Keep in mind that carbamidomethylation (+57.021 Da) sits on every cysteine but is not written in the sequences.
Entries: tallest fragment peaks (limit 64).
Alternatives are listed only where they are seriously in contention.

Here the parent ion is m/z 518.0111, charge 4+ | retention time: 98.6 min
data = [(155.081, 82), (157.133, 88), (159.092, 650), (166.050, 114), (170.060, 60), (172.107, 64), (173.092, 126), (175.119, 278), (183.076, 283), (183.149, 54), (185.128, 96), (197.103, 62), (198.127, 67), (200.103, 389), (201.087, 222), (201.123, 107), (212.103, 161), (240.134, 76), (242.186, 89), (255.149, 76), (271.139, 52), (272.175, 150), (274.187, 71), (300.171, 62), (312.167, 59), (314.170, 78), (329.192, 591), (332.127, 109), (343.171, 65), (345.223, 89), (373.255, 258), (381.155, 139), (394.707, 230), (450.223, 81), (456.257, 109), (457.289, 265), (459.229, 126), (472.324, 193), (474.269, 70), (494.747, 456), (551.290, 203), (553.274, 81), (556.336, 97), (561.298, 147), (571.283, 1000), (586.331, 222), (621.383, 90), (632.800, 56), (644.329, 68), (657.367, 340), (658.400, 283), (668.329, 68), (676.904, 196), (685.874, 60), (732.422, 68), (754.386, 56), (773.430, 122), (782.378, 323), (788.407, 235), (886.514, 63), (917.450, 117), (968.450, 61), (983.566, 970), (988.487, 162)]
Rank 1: GRELDPNWLAEMAEKPGR
Probability correct: 0.99
Mods: none
Monoisotopic mass: 2068.0160 Da
Matched intensity: 65%
Cleavages seen: 14 of 17
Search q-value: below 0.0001
From protein: RNA polymerase sigma factor RpoD (rpoD, Q5LSL7)
Location: 354-371
Organism: Ruegeria pomeroyi
Order not fixed by the main ion series: G1-E3, P16-G17
Identified fragments: {"y1": 175.119, "y3": 329.192, "y4": 457.289, "y5": 586.331, "y6": 657.367, "y7": 788.407, "y7++": 394.707, "y8": 917.450, "y8++": 459.229, "y9": 988.487, "y9++": 494.747, "y10++": 551.290, "y11++": 644.329, "b3": 343.171, "b4": 456.257, "b5": 571.283, "b6": 668.329, "b7": 782.378, "b8": 968.450, "y3-NH3": 312.167, "y8-H2O++": 450.223, "b2-NH3": 197.103, "b5-H2O": 553.274, "b11-NH3++": 632.800, "a7": 754.386, "int PG": 155.081, "int LA-CO": 157.133, "int AE-CO": 173.092, "int AE-H2O": 183.076, "int LA": 185.128, "int AE": 201.087, "int PN": 212.103, "int WL-CO": 272.175, "int WL": 300.171, "int LAE": 314.170, "int AEM": 332.127, "imm. W": 159.092}
Another precursor seems to contribute: AQAGLKPIDWVVVR, 3+, precursor 517.97. Ions: b2 200.103, b3 271.139, y2 274.187, y3 373.255, y4 472.324, y5 658.400, y6 773.430, y7 886.514, y8 983.566

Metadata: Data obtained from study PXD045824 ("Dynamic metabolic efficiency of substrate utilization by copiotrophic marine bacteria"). Species listed for the study: Alteromonas macleodii and Ruegeria pomeroyi DSS-3. Experimental condition: strain: DSS-3; material: cells; medium: acetate. Enzyme: trypsin. Spectra from Orbitrap Fusion.